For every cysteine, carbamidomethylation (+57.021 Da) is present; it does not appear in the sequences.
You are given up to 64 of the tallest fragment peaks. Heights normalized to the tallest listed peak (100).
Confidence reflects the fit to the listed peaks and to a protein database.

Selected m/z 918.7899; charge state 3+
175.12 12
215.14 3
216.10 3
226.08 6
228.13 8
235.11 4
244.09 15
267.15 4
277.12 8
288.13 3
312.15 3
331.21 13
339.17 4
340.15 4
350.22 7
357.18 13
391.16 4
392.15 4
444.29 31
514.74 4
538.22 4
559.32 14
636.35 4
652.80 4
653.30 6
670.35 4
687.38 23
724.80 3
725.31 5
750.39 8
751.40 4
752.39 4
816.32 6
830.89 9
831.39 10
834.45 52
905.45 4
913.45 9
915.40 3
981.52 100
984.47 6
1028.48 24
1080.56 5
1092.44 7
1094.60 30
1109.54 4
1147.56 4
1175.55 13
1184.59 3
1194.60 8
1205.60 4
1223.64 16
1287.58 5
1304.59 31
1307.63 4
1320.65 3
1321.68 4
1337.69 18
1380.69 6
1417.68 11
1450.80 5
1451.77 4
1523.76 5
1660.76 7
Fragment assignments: 175.12 = y1+; 331.21 = y3+; 444.29 = y4+; 559.32 = y5+; 687.38 = y6+; 834.45 = y7+; 981.52 = y8+; 1094.60 = y9+; 1223.64 = y10+; 1337.69 = y11+; 350.22 = b3+; 636.35 = b6+; 750.39 = b7+; 913.45 = b8+; 1028.48 = b9+; 514.74 = b9++; 1175.55 = b10+; 1304.59 = b11+; 652.80 = b11++; 1417.68 = b12+; 1660.76 = b14+; 830.89 = b14++; 670.35 = y6-NH3+; 1320.65 = y11-NH3+; 1147.56 = a10+; 216.10 = int. NE-CO; 226.08 = int. NE-H2O; 228.13 = int. LN; 244.09 = int. NE; 277.12 = int. FE; 339.17 = int. ELN-H2O; 357.18 = int. ELN; 391.16 = int. FQD; 392.15 = int. DFE; 653.30 = b11++ M+1; 831.39 = b14++ M+1
Top hit: IVHTGQNYDFELNEIFFQDLGVR
Estimated probability: 0.99
Other contenders: none in contention
Modified residues: none
Formula: C126H184N32O38
Error: +1.1 ppm
Bonds covered: 17 of 22
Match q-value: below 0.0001
Organism: Bdellovibrio bacteriovorus

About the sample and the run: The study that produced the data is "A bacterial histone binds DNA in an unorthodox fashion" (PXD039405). Recorded for this sample: organism: Bdellovibrio bacteriovorus; material: cells; extract: whole cell extract; method: Q Exactive, HCD, 120 min gradient. Digestion: trypsin. Fragmentation: HCD.